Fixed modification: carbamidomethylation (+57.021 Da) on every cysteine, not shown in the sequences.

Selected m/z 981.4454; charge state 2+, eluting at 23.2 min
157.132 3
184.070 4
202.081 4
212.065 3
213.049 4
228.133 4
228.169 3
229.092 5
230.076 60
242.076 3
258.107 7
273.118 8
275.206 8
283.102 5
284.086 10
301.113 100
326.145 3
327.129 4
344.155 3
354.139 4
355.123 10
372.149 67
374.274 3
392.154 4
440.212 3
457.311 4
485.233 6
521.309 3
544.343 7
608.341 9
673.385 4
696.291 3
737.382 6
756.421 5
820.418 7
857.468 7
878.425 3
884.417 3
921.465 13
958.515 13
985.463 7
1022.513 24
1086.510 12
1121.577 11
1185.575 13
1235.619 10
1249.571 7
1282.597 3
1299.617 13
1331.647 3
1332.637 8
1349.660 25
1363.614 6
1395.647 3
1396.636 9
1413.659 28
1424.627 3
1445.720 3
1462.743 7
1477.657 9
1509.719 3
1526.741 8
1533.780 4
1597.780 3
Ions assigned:
ion	m/z
a2	202.081
b2-H2O	212.065
b2-NH3	213.049
internal-IN	228.133
internal-VK	228.169
internal-NN	229.092
b2	230.076
internal-DAA	258.107
a3	273.118
y2	275.206
b3-H2O	283.102
b3-NH3	284.086
b3	301.113
a4	344.155
b4-H2O	354.139
b4-NH3	355.123
b4	372.149
y3	374.274
internal-NNY	392.154
y4-CH4SO	457.311
b5	485.233
y4	521.309
y5-CH4SO	544.343
y5	608.341
y6-CH4SO	673.385
b7-NH3	696.291
y6	737.382
y7-CH4SO	820.418
y7	884.417
y8-CH4SO	921.465
y8	985.463
y9-CH4SO	1022.513
y9	1086.510
y10-CH4SO	1185.575
y10	1249.571
y11-CH4SO	1299.617
y11	1363.614
y12-CH4SO	1413.659
y12	1477.657
y13-CH4SO	1526.741
y14-CH4SO	1597.780
Match: NDAAINNYTTM(ox)ESM(ox)VKK [99%]
Mods: oxidation on M11 and oxidation on M14; Precursor mass error: -5.5 ppm; Bonds covered: 14 of 16; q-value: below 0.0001; Organism: Flavobacterium johnsoniae

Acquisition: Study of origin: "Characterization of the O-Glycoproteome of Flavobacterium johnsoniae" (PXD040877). The specimen is from Flavobacterium johnsoniae UW101. Sample conditions: strain: UW101; material: soluble fraction; extract: SDS-PAGE gel bands, trypsin digest. The digesting enzyme was trypsin. Data acquired on Orbitrap Fusion Lumos.